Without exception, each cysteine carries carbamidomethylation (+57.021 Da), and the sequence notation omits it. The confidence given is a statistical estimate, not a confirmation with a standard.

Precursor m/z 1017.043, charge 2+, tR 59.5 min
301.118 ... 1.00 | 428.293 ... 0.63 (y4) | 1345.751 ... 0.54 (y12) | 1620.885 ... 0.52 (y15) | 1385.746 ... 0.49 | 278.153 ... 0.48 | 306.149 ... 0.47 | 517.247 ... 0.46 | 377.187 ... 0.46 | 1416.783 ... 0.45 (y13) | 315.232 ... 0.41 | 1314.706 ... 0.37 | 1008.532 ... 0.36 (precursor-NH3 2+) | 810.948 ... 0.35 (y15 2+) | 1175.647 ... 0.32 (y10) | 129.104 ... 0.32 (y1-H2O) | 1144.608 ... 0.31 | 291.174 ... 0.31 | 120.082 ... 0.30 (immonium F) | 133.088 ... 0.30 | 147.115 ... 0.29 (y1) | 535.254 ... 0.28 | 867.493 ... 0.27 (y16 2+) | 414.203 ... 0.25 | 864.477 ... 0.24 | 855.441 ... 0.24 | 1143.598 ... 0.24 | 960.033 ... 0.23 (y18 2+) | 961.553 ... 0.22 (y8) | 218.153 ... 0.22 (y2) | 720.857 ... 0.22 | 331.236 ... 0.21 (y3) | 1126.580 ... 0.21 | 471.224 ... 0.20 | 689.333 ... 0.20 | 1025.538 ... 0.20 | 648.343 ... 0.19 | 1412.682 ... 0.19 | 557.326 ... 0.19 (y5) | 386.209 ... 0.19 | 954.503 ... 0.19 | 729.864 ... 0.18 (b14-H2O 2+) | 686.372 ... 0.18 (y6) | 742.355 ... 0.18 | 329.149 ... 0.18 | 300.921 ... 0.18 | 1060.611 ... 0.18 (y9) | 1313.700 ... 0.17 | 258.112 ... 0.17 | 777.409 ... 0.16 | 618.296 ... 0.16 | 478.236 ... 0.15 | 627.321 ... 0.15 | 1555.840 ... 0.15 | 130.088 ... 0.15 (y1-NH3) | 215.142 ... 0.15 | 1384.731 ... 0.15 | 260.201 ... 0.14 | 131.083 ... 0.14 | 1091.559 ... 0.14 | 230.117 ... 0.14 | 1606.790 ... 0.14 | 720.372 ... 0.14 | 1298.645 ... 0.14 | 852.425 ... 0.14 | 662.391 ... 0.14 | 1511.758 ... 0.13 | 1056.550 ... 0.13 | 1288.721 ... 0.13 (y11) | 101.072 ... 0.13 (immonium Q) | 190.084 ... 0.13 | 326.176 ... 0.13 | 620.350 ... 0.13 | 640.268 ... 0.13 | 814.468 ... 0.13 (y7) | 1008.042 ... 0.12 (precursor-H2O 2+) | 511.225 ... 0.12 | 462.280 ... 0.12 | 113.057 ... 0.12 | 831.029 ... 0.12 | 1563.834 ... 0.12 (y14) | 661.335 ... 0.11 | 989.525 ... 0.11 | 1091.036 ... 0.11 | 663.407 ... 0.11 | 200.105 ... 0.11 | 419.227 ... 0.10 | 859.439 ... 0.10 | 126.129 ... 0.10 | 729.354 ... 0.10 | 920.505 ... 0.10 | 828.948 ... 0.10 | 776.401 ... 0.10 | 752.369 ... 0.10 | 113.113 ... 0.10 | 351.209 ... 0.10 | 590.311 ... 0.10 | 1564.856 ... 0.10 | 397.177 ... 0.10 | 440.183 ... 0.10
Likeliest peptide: NGQIGFAGLDVFKEEPLAK
Estimated confidence: very likely, 90%
Molecular formula: C93H145N23O28; Theoretical neutral mass: 2032.0629 Da; Taxon: Carnobacterium maltaromaticum; Measured neutral mass: 2032.071 Da

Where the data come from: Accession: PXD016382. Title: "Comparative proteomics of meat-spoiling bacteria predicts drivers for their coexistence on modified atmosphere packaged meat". Sample details: material: bacterial cells; medium: meat simulation medium; time: exponential growth phase. Digested with trypsin. Note that the data were acquired on Q Exactive HF-X with HCD fragmentation.